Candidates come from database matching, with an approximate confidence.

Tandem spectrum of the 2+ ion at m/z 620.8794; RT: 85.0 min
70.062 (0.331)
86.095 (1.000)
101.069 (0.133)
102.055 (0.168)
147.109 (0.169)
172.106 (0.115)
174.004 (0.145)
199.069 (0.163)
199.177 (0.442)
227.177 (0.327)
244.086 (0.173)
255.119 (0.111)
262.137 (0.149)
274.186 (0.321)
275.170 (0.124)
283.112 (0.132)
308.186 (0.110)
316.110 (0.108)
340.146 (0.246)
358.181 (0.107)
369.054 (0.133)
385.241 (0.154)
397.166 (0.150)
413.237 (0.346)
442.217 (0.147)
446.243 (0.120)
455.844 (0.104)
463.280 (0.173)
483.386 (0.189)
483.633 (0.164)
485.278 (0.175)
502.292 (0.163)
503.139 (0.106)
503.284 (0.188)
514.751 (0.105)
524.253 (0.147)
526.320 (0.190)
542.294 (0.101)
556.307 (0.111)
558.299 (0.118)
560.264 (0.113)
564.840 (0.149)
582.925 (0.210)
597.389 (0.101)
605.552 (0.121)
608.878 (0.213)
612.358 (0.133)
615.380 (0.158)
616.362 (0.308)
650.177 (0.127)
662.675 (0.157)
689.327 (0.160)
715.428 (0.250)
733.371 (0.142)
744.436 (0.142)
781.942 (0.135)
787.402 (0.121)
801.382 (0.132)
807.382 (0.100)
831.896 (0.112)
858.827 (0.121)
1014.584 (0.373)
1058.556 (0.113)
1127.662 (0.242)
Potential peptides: {"LLGEIVLQLDK": "99%"}
Modifications: none | Precursor mass error: +0.3 ppm | Cleavages seen: 7 of 10 | Protein: Aminopeptidase N (L484_024255, W9QHB9) | Position in protein: 884-894
Peaks accounted for:
86.10: imm(L/I)
101.07: imm(Q)
102.06: imm(E)
199.18: a(2)
227.18: b(2)
262.14: y(2)
385.24: a(4)
413.24: b(4)
485.28: y(4)-H2O
503.28: y(4)
526.32: b(5)
612.36: precursor-NH3 2+
616.36: y(5)
715.43: y(6)
1014.58: y(9)
1127.66: y(10)

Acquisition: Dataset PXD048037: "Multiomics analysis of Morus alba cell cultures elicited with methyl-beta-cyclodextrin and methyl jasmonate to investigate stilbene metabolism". Source organism: Morus alba. Conditions of this sample: material: suspension culture cells; extract: total protein, phenol extraction, tryptic digest. Proteolytic enzyme: trypsin. The instrument in this experiment was 6550 iFunnel Q-TOF LC/MS; ions were fragmented by CID.